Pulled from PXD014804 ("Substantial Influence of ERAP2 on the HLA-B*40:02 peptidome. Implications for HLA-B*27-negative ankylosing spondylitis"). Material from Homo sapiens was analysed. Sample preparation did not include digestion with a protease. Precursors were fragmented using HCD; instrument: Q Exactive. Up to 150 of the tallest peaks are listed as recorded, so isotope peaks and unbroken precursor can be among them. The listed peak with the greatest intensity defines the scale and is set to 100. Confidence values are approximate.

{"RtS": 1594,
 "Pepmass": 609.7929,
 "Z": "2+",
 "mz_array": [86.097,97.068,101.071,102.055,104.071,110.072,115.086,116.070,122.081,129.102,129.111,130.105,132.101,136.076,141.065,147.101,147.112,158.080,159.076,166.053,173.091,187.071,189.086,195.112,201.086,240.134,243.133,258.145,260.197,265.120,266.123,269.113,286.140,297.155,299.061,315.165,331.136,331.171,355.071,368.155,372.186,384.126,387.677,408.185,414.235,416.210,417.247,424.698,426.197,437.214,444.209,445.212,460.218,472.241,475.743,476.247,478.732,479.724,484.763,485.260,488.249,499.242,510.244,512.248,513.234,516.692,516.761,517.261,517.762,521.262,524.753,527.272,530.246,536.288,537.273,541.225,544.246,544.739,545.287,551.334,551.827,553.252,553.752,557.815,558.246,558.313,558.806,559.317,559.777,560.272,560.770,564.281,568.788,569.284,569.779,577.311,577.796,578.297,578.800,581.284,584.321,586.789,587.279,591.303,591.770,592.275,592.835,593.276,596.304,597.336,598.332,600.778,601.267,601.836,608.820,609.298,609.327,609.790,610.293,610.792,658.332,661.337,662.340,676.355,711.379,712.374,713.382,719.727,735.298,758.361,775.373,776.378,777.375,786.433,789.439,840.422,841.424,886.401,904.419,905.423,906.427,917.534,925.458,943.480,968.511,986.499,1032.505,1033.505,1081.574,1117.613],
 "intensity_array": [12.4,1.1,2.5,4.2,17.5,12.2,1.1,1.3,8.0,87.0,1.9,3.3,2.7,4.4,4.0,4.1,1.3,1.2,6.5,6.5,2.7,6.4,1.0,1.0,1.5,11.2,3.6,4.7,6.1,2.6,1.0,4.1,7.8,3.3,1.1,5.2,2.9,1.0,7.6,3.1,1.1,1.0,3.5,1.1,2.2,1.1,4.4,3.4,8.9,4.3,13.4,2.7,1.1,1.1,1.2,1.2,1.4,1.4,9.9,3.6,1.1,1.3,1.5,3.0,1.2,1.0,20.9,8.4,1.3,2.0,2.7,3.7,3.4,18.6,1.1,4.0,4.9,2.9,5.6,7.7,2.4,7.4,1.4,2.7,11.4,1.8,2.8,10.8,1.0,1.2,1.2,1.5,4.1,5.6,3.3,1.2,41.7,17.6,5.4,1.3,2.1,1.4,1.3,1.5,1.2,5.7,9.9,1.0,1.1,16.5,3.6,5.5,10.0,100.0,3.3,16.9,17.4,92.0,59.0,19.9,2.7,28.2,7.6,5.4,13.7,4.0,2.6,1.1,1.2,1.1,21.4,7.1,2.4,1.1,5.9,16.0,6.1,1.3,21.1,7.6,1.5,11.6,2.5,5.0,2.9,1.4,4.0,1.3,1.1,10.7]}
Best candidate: GEKENPM(ox)REL - very strong, 99%
Mods: oxidation on M7 | Calculated monoisotopic mass: 1217.5710 Da | Mass error: +0.2 ppm | Cleavages seen: 9 of 9 | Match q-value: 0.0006 | Source protein: Large ribosomal subunit protein uL5 (RPL11, P62913) | Protein positions: 6-15 | Residues the ladder does not order: none
Labelled peaks: imm(L/I) = 86.097; imm(E) = 102.055; y1 = 132.101; a2 = 159.076; b2 = 187.071; y2-H2O = 243.133; b3-H2O = 297.155; b3 = 315.165; y5 2+ = 331.171; internal KEN = 372.186; y3 = 417.247; b4-H2O = 426.197; b4 = 444.209; b4 isotope = 445.212; b8 2+ = 479.724; y8-CH4SO 2+ = 484.763; y8-CH4SO 2+ isotope = 485.260; y8 2+ = 516.761; y8 2+ isotope = 517.261; y8 2+ 2nd isotope = 517.762; b5-NH3 = 541.225; b9 2+ = 544.246; b5 = 558.246; y4 = 564.281; prec-CH4SO 2+ = 577.796; prec-CH4SO 2+ isotope = 578.297; prec-CH4SO 2+ 2nd isotope = 578.800; y9 2+ = 581.284; y5-CH4SO = 597.336; prec-H2O 2+ = 600.778; prec 2+ = 609.790; prec 2+ isotope = 610.293; prec 2+ 2nd isotope = 610.792; y5 = 661.337; y5 isotope = 662.340; y6-CH4SO = 711.379; y6-NH3 = 758.361; y6 = 775.373; y6 isotope = 776.378; y6 2nd isotope = 777.375; y7-CH4SO = 840.422; y7-CH4SO isotope = 841.424; y7-H2O = 886.401; y7 = 904.419; y7 isotope = 905.423; y7 2nd isotope = 906.427; y8-CH4SO = 968.511; y8 = 1032.505; y8 isotope = 1033.505